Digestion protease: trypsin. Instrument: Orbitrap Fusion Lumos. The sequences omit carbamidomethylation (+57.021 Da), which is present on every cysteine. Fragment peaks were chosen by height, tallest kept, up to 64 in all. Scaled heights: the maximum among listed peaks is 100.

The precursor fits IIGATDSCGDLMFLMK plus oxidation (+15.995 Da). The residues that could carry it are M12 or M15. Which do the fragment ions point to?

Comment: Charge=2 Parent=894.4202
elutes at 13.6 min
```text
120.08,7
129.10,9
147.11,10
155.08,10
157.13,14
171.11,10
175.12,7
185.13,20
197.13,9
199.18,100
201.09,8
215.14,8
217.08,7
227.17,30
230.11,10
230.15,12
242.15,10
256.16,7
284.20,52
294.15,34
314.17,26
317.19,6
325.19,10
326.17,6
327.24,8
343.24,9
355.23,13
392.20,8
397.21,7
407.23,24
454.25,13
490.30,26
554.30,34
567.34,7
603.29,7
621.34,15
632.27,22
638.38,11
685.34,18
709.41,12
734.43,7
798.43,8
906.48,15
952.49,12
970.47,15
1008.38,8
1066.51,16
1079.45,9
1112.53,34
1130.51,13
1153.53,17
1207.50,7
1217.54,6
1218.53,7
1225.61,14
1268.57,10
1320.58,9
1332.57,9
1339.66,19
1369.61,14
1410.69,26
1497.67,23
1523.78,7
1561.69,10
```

With the modification on M15 there is a fit to y2 at 294.15, y3 at 407.23 and y4 at 554.30; with it on M12 there is not. IIGATDSCGDLMFLM(+15.99)K, modified at M15.

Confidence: very strong, 99%
Fragment matches: 199.18 (a2), 284.20 (b3), 554.30 (y4), 294.15 (y2), 227.17 (b2), 490.30 (y4-CH4SO), 407.23 (y3), 1497.67 (y14-CH4SO), 685.34 (y5), 1153.53 (y10-CH4SO), 1066.51 (y9-CH4SO), 970.47 (y8), 621.34 (y5-CH4SO), 1369.61 (y12-CH4SO), 355.23 (b4), 1130.51 (y9), 230.15 (y2-CH4SO), 230.11 (int. GAT), 242.15 (int. IGA), 1268.57 (y11-CH4SO), 147.11 (y1), 343.24 (y3-CH4SO), 129.10 (y1-H2O), 1332.57 (y11), 798.43 (y6), 392.20 (int. LMF), 327.24 (a4), 734.43 (y6-CH4SO), 120.08 (immonium F), 1217.54 (y10)